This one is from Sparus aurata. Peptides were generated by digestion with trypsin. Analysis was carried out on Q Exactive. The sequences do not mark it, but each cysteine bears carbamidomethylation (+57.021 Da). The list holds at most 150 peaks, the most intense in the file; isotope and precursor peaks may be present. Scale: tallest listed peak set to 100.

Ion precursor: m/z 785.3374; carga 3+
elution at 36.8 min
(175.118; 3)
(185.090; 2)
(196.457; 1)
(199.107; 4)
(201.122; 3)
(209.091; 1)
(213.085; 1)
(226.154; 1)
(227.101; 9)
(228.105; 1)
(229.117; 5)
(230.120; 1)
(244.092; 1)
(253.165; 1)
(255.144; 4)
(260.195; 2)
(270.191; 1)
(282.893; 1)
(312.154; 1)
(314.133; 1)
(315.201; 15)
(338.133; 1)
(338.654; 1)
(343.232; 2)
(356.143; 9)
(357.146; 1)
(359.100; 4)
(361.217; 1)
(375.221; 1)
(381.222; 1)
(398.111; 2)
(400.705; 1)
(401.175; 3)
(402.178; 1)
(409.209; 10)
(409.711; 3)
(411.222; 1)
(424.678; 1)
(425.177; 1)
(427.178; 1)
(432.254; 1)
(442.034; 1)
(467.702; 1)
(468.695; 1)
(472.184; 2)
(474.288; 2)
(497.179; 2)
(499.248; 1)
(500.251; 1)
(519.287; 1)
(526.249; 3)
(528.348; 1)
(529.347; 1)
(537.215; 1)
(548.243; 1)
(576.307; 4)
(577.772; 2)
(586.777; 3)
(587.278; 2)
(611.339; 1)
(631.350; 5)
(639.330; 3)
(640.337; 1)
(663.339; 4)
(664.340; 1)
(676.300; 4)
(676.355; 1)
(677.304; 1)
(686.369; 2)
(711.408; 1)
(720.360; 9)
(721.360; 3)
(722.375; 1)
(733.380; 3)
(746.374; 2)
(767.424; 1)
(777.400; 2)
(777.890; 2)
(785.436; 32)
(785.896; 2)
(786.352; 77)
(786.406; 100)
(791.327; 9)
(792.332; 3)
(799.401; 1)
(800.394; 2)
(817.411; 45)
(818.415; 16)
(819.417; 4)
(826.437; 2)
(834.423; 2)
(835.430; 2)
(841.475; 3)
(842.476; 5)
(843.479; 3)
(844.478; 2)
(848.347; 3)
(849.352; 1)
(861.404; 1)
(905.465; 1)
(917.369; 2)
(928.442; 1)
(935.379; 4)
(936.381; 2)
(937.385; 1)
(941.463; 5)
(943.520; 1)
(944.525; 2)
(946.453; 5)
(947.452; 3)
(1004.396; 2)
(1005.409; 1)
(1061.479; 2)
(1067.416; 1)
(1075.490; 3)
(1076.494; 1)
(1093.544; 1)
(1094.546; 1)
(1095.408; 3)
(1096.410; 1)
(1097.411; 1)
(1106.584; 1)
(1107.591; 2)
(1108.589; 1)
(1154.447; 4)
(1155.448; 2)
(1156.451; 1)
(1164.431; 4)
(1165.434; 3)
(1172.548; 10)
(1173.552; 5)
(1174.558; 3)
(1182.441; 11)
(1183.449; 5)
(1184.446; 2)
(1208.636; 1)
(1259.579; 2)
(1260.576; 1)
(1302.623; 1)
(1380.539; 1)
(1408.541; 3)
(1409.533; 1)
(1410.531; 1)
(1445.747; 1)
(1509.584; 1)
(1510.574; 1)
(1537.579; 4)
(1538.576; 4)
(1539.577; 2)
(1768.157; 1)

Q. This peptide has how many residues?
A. The peptide has 22 residues.

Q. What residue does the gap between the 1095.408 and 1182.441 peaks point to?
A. The match is serine (S): gap 87.033, residue mass 87.032.

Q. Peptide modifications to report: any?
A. None to report.

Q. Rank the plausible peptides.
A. REDFQDGSCSPEEPGSGSASVR, 99%

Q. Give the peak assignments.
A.
- 817.41: y9
- 818.42: y9 isotope
- 1182.44: b10
- 1172.55: y12
- 409.21: y9²⁺
- 720.36: y8
- 356.14: PEE internal
- 791.33: b6
- 227.10: PE internal
- 1183.45: b10 isotope
- 946.45: y10
- 1173.55: y12 isotope
- 199.11: PE-CO internal
- 576.31: y6
- 1537.58: b13
- 935.38: b8
- 819.42: y9 2nd isotope
- 663.34: y7
- 1164.43: b10-H2O
- 1538.58: b13 isotope
- 676.30: b5
- 1154.45: a10
- 721.36: y8 isotope
- 848.35: b7
- 175.12: y1
- 409.71: y9²⁺ isotope
- 401.18: b3
- 1165.43: b10-H2O isotope
- 1095.41: b9
- 1174.56: y12 2nd isotope
- 586.78: y12²⁺
- 947.45: y10 isotope
- 792.33: b6 isotope
- 1408.54: b12
- 1075.49: y11
- 917.37: b8-H2O
- 936.38: b8 isotope
- 1184.45: b10 2nd isotope
- 1539.58: b13 2nd isotope
- 1155.45: a10 isotope
- 587.28: y12²⁺ isotope
- 577.77: y12-H2O²⁺
- 185.09: SP internal
- 1259.58: y13
- 1260.58: y13 isotope
- 314.13: SPE internal
- 432.25: y4
- 1097.41: b9 2nd isotope
- 548.24: b4
- 424.68: b7²⁺
- 677.30: b5 isotope
- 928.44: y10-H2O
- 357.15: PEE internal isotope
- 1096.41: b9 isotope
- 361.22: y3
- 664.34: y7 isotope
- 1509.58: a13
- 519.29: y5
- 799.40: y9-H2O
- 1409.53: b12 isotope
- 849.35: b7 isotope
- 425.18: b7²⁺ isotope
- 1156.45: a10 2nd isotope
- 1076.49: y11 isotope
- 1410.53: b12 2nd isotope
- 338.65: b5²⁺
- 1380.54: a12
- 402.18: b3 isotope
- 1067.42: a9
- 1510.57: a13 isotope
- 244.09: QD internal
- 937.39: b8 2nd isotope
- 209.09: PE-H2O internal
- 338.13: PEE-H2O internal
- 228.11: PE internal isotope

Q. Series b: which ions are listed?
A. b3, b4, b5, b6, b7, b8, b9, b10, b12 and b13.

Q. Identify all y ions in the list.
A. y1, y3, y4, y5, y6, y7, y8, y9, y10, y11, y12 and y13.

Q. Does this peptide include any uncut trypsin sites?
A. 1; cleavage was missed after R1.

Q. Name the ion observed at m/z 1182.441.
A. At m/z 1182.441: b10, corresponding to the first 10 residues (REDFQDGSCS), charge 1+.